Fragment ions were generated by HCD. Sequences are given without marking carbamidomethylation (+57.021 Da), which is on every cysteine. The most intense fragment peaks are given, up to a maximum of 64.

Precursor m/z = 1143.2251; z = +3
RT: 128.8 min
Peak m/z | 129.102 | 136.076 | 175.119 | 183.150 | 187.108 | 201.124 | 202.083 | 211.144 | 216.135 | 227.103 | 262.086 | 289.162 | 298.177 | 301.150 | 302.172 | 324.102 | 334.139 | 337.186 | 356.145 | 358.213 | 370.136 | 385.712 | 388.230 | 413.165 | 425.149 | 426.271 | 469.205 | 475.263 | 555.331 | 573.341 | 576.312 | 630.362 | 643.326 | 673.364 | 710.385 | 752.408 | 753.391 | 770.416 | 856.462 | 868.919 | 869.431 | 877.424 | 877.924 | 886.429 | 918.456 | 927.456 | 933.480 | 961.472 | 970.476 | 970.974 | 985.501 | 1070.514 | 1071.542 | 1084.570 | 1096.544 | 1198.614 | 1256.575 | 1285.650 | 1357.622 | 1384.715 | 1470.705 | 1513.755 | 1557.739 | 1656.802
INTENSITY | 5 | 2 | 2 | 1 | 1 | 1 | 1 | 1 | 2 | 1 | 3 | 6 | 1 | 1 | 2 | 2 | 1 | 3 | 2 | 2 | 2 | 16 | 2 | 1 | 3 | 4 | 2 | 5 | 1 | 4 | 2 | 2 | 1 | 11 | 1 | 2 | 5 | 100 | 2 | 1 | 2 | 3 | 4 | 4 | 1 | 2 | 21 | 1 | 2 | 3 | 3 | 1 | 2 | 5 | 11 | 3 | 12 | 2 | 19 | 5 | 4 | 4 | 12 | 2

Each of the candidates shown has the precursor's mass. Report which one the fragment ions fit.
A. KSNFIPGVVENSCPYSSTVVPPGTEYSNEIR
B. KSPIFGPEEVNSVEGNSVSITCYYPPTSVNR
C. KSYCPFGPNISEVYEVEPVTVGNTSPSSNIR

Answer: B

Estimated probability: 0.99
Labelled peaks:
| m/z | ion |
|---|---|
| 136.076 | immonium Y |
| 175.119 | y1 |
| 183.150 | int PI-CO |
| 187.108 | int SV |
| 201.124 | int SI |
| 202.083 | int NS |
| 211.144 | int PI |
| 216.135 | b2 |
| 227.103 | int PE |
| 262.086 | int TC |
| 289.162 | y2 |
| 298.177 | int SPI |
| 301.150 | int VNS |
| 302.172 | int SIT |
| 324.102 | int CY |
| 337.186 | y6++ |
| 356.145 | int PEE |
| 358.213 | int PIF |
| 385.712 | y7++ |
| 388.230 | y3 |
| 413.165 | int GPEE |
| 425.149 | int TCY |
| 426.271 | b4 |
| 475.263 | y4 |
| 555.331 | b5-H2O |
| 573.341 | b5 |
| 576.312 | y5 |
| 630.362 | b6 |
| 643.326 | b12++ |
| 673.364 | y6 |
| 710.385 | b7-NH3 |
| 752.408 | y7-H2O |
| 753.391 | y7-NH3 |
| 770.416 | y7 |
| 856.462 | b8 |
| 877.424 | b17-H2O++ |
| 877.924 | b17-NH3++ |
| 886.429 | b17++ |
| 927.456 | b18-NH3++ |
| 933.480 | y8 |
| 970.476 | b19-H2O++ |
| 970.974 | b19-NH3++ |
| 985.501 | b9 |
| 1084.570 | b10 |
| 1096.544 | y9 |
| 1198.614 | b11 |
| 1256.575 | y10 |
| 1285.650 | b12 |
| 1357.622 | y11 |
| 1384.715 | b13 |
| 1470.705 | y12 |
| 1513.755 | b14 |
| 1557.739 | y13 |
| 1656.802 | y14 |